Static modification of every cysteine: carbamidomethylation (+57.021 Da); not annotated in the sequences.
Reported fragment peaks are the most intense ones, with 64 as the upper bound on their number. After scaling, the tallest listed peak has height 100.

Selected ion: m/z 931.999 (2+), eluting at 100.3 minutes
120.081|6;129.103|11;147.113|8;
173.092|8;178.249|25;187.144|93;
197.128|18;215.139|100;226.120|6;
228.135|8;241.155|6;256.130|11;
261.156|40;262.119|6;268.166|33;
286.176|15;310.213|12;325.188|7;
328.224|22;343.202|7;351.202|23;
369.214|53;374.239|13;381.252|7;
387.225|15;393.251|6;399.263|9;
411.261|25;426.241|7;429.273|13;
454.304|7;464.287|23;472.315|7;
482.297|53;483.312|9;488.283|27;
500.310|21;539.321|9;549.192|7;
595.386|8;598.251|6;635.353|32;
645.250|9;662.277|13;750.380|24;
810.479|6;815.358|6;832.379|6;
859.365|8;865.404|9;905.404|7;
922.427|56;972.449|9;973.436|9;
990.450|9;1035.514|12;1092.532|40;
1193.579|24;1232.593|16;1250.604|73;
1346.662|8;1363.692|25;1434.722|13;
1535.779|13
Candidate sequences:
* TIITALGTGIGDDFNINK	secure, 99%
Modifications: none
Chemical formula: C82H135N21O28
Explained intensity: 75%
Annotated peaks: y1 at 147.113, y2 at 261.156, y3 at 374.239, y4 at 488.283, y5 at 635.353, y6 at 750.380, y7 at 865.404, y8 at 922.427, y9 at 1035.514, y10 at 1092.532, y11 at 1193.579, y12 at 1250.604, y13 at 1363.692, y14 at 1434.722, y15 at 1535.779, b2 at 215.139, b3 at 328.224, b4 at 429.273, b5 at 500.310, y1-H2O at 129.103, y8-NH3 at 905.404, y12-H2O at 1232.593, y13-NH3 at 1346.662, b2-H2O at 197.128, b3-H2O at 310.213, b4-H2O at 411.261, b5-H2O at 482.297, b6-H2O at 595.386, b9-H2O at 810.479, a2 at 187.144, a5 at 472.315, internal TA at 173.092, internal NI at 228.135, internal FN at 262.119, internal ITA-H2O at 268.166, internal ITA at 286.176, internal IITA at 399.263, imm F at 120.081

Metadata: In terms of species, the sample is from Moorella thermoacetica ATCC 39073. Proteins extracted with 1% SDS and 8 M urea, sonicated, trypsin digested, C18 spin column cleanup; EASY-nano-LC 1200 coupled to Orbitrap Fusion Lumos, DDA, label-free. Experimental condition: strain: ATCC 39073. Protease: trypsin. Fragmentation was carried out by HCD, with Orbitrap Fusion Lumos as the instrument.